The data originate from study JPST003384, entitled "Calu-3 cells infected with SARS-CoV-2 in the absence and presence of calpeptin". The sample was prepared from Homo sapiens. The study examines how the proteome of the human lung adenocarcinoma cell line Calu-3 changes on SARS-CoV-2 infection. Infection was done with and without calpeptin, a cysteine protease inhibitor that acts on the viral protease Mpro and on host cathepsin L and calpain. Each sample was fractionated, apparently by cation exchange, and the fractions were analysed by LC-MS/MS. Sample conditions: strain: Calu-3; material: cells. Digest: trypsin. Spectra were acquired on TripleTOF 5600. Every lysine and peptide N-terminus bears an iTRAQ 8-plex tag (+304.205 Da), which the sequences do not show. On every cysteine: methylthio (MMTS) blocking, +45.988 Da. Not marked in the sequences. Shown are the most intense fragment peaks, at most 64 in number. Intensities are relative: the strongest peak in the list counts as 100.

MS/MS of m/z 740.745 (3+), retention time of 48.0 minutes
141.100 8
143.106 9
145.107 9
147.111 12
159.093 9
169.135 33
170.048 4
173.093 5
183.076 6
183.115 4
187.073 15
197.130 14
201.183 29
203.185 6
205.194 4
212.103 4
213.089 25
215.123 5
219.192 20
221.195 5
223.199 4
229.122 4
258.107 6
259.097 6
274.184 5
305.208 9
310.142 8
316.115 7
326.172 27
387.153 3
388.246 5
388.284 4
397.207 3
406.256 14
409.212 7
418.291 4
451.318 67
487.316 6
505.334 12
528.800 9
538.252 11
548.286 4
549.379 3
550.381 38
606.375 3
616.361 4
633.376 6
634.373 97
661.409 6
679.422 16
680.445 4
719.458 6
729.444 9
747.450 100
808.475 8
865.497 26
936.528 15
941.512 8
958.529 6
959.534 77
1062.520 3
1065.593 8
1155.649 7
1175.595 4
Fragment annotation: {"169.135": "PV-CO internal", "187.073": "GE internal", "197.130": "PV internal", "213.089": "PD internal", "258.107": "EAG internal", "310.142": "PDP internal", "316.115": "GEE internal", "326.172": "IPD internal", "387.153": "EAGE internal", "397.207": "PVEA internal", "406.256": "b1+", "451.318": "y1+", "487.316": "b2-H2O+", "505.334": "b2+", "538.252": "PDPVE internal", "550.381": "y2+", "606.375": "a3+", "616.361": "b3-H2O+", "634.373": "b3+", "661.409": "y3-H2O+", "679.422": "y3+", "719.458": "a4+", "729.444": "b4-H2O+", "747.450": "b4+", "808.475": "y4+", "865.497": "y5+", "936.528": "y6+", "941.512": "b6-H2O+", "959.534": "b6+", "1065.593": "y7+", "1155.649": "b8+"}
Sequences that fit:
1) TVEIPDPVEAGEEVK 99%
Calculated monoisotopic mass: 2219.2147 Da | Bond coverage: 12 of 14 | Protein match: Protein-glutamine gamma-glutamyltransferase 2 (TGM2, P21980) | Species: Homo sapiens | Neutral mass: 2219.213 Da